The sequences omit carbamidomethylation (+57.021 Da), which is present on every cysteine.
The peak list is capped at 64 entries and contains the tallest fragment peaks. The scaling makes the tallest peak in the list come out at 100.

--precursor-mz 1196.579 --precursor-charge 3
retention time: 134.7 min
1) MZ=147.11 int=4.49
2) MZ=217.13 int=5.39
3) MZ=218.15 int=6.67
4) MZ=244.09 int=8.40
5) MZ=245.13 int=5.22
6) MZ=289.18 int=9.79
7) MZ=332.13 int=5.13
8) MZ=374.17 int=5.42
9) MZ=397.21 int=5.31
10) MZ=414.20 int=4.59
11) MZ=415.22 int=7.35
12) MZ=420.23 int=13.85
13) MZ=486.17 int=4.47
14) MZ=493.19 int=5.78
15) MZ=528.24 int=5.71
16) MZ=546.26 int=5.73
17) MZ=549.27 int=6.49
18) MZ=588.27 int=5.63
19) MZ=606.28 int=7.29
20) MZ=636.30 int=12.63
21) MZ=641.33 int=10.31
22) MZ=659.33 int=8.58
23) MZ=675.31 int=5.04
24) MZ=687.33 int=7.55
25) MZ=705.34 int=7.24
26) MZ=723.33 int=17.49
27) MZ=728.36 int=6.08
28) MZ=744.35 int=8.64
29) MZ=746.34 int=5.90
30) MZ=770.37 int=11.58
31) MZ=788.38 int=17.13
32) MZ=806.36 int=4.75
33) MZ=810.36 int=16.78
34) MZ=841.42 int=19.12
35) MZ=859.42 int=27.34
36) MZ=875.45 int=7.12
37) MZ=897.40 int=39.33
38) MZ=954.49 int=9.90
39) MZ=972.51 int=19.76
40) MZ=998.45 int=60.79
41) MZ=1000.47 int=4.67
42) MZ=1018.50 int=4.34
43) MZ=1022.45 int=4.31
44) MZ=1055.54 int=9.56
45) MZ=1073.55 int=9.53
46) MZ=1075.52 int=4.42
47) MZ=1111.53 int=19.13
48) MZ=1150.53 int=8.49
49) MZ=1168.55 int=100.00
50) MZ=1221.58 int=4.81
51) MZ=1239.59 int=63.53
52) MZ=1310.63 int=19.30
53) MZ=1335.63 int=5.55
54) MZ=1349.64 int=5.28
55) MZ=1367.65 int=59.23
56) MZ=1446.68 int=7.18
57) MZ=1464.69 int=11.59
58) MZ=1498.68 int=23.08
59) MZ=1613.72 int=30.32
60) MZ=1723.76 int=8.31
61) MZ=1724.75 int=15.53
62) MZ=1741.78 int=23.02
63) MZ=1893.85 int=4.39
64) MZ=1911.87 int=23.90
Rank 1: LMEATLEAITFDELVGIQDMGAAGLTSSSSEMAAK
Probability correct: 0.99
Could also be: n/a
Modifications: none
Formula: C152H251N37O56S3
Explained intensity: 90%
Cleavages seen: 29 of 34
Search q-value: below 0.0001
Organism: Staphylococcus aureus
Residues the ladder does not order: L1-M2, A4-T5, F11-D12, L14-V15, G16-I17
Identified fragments:
m/z 147.11: y1
m/z 217.13: a2
m/z 218.15: y2
m/z 244.09: int QD
m/z 245.13: b2
m/z 289.18: y3
m/z 332.13: int MEA
m/z 374.17: b3
m/z 414.20: int GIQD
m/z 415.22: int EATL
m/z 420.23: y4
m/z 493.19: int TFDE
m/z 528.24: b5-H2O
m/z 546.26: b5
m/z 549.27: y5
m/z 636.30: y6
m/z 641.33: b6-H2O
m/z 659.33: b6
m/z 723.33: y7
m/z 770.37: b7-H2O
m/z 788.38: b7
m/z 810.36: y8
m/z 841.42: b8-H2O
m/z 859.42: b8
m/z 897.40: y9
m/z 954.49: b9-H2O
m/z 972.51: b9
m/z 998.45: y10
m/z 1055.54: b10-H2O
m/z 1073.55: b10
m/z 1111.53: y11
m/z 1150.53: y12-H2O
m/z 1168.55: y12
m/z 1221.58: y13-H2O
m/z 1239.59: y13
m/z 1310.63: y14
m/z 1335.63: b12
m/z 1349.64: y15-H2O
m/z 1367.65: y15
m/z 1446.68: b13-H2O
m/z 1464.69: b13
m/z 1498.68: y16
m/z 1613.72: y17
m/z 1723.76: y18-H2O
m/z 1724.75: y18-NH3
m/z 1741.78: y18
m/z 1893.85: y20-H2O
m/z 1911.87: y20

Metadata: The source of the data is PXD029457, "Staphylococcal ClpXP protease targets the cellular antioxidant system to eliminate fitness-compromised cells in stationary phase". The biological material was derived from Staphylococcus aureus. Enzymatic digestion was performed using trypsin. Measured on Orbitrap Fusion Lumos.